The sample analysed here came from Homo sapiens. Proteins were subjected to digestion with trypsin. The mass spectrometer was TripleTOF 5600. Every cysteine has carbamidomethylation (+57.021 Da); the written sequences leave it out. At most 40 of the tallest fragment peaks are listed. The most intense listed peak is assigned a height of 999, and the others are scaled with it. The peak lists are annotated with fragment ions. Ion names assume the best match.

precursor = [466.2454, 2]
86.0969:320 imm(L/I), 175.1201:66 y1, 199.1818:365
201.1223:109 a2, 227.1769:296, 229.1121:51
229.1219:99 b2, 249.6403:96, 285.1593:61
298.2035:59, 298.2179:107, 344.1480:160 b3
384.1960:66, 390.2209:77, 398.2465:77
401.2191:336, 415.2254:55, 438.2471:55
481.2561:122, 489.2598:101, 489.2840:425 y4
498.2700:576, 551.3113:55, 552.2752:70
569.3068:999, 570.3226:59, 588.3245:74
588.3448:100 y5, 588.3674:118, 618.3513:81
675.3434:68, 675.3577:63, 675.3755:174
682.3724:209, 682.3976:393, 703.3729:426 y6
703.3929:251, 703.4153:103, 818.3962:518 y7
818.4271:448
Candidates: {"IDDVVNTR": "firm"}
PTMs: none
Chemical formula: C38H66N12O15
Calculated monoisotopic mass: 930.4771 Da
Share of listed intensity explained: 28%
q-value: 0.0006
Neutral mass: 930.476 Da
Order not fixed by the main ion series: V5-T7